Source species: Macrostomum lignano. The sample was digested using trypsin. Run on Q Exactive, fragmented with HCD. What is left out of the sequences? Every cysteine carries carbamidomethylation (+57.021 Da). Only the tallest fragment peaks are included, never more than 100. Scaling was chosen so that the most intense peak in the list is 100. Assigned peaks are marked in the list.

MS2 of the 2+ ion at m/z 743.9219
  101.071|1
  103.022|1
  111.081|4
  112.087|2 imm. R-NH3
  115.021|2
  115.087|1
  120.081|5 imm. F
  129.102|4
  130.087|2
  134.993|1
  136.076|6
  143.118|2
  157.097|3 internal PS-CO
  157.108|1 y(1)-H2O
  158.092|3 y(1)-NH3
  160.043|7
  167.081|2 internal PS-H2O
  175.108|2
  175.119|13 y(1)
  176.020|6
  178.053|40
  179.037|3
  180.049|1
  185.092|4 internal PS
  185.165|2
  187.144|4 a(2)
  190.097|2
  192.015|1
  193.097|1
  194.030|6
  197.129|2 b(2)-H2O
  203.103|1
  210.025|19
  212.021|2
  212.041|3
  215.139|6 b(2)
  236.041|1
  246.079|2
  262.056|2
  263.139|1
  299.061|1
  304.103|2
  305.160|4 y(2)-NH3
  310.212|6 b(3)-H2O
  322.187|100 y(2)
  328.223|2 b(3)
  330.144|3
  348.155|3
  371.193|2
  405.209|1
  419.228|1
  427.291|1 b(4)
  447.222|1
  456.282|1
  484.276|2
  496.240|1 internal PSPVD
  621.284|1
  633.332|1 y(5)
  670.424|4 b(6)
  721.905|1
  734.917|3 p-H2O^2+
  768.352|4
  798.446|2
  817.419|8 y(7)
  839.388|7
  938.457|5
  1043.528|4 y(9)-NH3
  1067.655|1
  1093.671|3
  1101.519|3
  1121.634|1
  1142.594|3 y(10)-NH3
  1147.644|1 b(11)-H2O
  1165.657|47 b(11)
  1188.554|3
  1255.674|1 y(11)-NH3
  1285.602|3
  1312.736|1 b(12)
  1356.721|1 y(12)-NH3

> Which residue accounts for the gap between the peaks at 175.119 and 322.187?
Here the gap is 147.068, a match for phenylalanine (F) with its residue mass of 147.068.

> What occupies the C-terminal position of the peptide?
It is arginine (R).

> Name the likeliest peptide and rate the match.
ITIVSRPSPVDFR
Confidence in the match: 0.99
Runners-up: -

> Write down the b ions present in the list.
b2, b3, b4, b6, b11 and b12.

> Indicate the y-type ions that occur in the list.
y1, y2, y5 and y7.

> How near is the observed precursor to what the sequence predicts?
The mass error is -0.7 ppm, as the calculated m/z is 743.9225.